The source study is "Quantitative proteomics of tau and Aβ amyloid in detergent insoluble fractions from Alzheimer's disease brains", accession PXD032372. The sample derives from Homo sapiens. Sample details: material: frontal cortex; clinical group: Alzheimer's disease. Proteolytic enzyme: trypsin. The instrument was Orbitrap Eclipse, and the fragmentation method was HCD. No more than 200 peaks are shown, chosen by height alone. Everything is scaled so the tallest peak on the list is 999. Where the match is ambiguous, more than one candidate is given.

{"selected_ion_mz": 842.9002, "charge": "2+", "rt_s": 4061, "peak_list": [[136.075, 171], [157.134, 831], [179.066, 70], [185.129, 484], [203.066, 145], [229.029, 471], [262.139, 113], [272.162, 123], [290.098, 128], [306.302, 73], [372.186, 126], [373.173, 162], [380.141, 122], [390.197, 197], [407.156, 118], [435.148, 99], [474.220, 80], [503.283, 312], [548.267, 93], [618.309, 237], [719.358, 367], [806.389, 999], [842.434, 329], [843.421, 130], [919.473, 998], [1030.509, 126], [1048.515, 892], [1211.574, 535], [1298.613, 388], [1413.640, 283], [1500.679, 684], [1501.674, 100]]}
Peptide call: ALSDSYELSTDLQDK 0.99
Modified residues: none
Chemical formula: C71H113N17O30
Theoretical neutral mass: 1683.7839 Da
Mass error: +1.1 ppm
Cleavages seen: 12 of 14
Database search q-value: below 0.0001
From protein: IQ motif and SEC7 domain-containing protein 2 (IQSEC2, Q5JU85)
Protein positions: 318-332
Species: Homo sapiens
Order taken from the database: A1-L2, D14-K15
Peak assignments: 806.389: y7 | 919.473: y8 | 1048.515: y9 | 157.134: a2 | 1500.679: y13 | 1211.574: y10 | 185.129: b2 | 1298.613: y11 | 719.358: y6 | 503.283: y4 | 1413.640: y12 | 618.309: y5 | 390.197: y3 | 136.075: immonium Y | 373.173: y3-NH3 | 203.066: internal SD | 290.098: internal SDS | 372.186: y3-H2O | 1030.509: y9-H2O | 272.162: b3 | 262.139: y2 | 1501.674: y13 iso1 | 474.220: b5